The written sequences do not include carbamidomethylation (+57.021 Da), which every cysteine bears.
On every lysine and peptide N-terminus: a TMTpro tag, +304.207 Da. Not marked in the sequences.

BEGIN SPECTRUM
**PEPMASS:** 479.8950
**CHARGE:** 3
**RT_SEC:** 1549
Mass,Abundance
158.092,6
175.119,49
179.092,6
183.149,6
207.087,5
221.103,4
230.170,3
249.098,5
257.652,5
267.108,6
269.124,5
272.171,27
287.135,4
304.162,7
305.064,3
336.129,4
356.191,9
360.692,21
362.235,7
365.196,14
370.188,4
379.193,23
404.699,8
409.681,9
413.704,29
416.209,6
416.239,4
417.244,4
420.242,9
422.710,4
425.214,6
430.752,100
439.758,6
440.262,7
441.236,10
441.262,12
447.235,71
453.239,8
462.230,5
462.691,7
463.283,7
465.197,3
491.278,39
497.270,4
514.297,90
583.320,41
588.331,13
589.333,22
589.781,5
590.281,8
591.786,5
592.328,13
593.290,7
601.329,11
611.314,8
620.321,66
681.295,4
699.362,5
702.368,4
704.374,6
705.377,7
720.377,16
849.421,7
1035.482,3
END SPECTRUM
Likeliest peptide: GEEHS[Phospho]PLER
Estimated confidence: 99%
Mods: phosphorylation on S5
Elemental formula: C51[13C]7H94N15[15N]2O23P
Error: +0.7 ppm
Explained intensity: 61%
Bond coverage: 8 of 8
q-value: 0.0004
From protein: Voltage-dependent L-type calcium channel subunit beta-3 (CACNB3, P54284)
Annotation:
158.092	y1-NH3
175.119	y1
249.098	internal EH-H2O
257.652	y4(2+)
267.108	internal EH
287.135	y2-NH3
304.162	y2
305.064	internal HS[Phospho]
360.692	y6-H3PO4(2+)
362.235	b1
370.188	b4-H2O(2+)
379.193	b4(2+)
409.681	y6(2+)
413.704	b5-H3PO4(2+)
417.244	y3
425.214	y7-H3PO4(2+)
447.235	precursor-H3PO4(3+)
462.230	b6-H3PO4(2+)
462.691	b5(2+)
463.283	a2
465.197	y7-H2O(2+)
491.278	b2
497.270	y4-NH3
514.297	y4
583.320	y5-H3PO4
592.328	a3
620.321	b3
681.295	y5
720.377	y6-H3PO4
849.421	y7-H3PO4

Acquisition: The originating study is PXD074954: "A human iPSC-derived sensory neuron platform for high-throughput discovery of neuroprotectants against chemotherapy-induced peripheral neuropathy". Biological source: Homo sapiens. Conditions of this sample: run type: fraction series; extract: Fe-NTA phosphopeptide enrichment; fraction: 17. Proteins were proteolysed with trypsin. Instrument = Orbitrap Ascend; fragmentation = HCD.